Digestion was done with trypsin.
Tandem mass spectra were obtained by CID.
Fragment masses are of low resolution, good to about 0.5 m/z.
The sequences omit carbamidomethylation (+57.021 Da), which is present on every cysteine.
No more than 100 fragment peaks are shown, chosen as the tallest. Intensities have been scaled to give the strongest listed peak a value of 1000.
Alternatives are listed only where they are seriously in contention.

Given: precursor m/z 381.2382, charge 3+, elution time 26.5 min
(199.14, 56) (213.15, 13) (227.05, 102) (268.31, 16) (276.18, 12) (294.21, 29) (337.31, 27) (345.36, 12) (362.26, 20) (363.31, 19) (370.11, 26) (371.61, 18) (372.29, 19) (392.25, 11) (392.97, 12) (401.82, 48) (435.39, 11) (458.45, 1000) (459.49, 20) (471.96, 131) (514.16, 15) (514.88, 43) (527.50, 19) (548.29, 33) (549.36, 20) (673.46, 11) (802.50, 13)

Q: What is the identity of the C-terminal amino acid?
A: Arginine (R)

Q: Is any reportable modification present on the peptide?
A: No, there is none to report.

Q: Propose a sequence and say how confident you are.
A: LILEGDVVKR
ID confidence: 95%

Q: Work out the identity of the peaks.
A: 337.31 -> y6(2+); 401.82 -> y7(2+); 458.45 -> y8(2+); 514.88 -> y9(2+); 227.05 -> b2; 199.14 -> a2

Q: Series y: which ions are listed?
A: y6, y7, y8 and y9.

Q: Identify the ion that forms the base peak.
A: That's y8(2+) at m/z 458.45, in other words the last 8 residues (LEGDVVKR), charge 2+.

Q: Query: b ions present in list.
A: b2.

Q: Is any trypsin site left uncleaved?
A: 1 missed: after K9.